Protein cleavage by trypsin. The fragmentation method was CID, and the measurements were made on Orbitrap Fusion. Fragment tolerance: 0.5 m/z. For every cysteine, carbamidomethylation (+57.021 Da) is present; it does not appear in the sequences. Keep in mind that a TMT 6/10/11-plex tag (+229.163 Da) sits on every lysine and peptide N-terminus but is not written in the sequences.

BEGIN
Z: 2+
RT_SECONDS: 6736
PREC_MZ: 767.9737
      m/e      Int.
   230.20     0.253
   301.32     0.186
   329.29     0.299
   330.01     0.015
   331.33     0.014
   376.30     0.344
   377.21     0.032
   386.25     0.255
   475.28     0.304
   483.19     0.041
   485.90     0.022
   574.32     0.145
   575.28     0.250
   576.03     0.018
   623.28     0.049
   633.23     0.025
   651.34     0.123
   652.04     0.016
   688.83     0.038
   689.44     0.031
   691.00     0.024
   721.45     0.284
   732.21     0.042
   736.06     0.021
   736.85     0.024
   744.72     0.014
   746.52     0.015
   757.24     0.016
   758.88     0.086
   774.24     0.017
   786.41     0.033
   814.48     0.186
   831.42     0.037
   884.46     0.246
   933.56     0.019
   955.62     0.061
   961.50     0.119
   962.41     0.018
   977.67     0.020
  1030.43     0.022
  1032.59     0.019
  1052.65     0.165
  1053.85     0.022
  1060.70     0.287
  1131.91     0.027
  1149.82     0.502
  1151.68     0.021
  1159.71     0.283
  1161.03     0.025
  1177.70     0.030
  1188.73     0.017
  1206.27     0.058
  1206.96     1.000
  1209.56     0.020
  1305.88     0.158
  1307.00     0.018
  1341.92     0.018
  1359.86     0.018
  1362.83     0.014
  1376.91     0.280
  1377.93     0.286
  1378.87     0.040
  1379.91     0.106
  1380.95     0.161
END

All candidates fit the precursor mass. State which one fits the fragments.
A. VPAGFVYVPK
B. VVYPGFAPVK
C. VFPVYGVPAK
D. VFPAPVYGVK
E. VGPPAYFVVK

E

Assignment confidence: 0.99
Matched peaks: 1206.96 is y9; 1149.82 is y8; 376.30 is y1; 475.28 is y2; 329.29 is b1; 1060.70 is b8; 721.45 is y4; 1159.71 is b9; 386.25 is b2; 575.28 is y8 2+; 884.46 is y5; 301.32 is a1; 814.48 is b6; 1052.65 is y7; 574.32 is y3; 651.34 is b5; 961.50 is b7; 758.88 is precursor-H2O 2+; 955.62 is y6; 483.19 is b3; 786.41 is a6; 377.21 is y1 iso1; 633.23 is b5-H2O; 1053.85 is y7 iso1; 962.41 is b7 iso1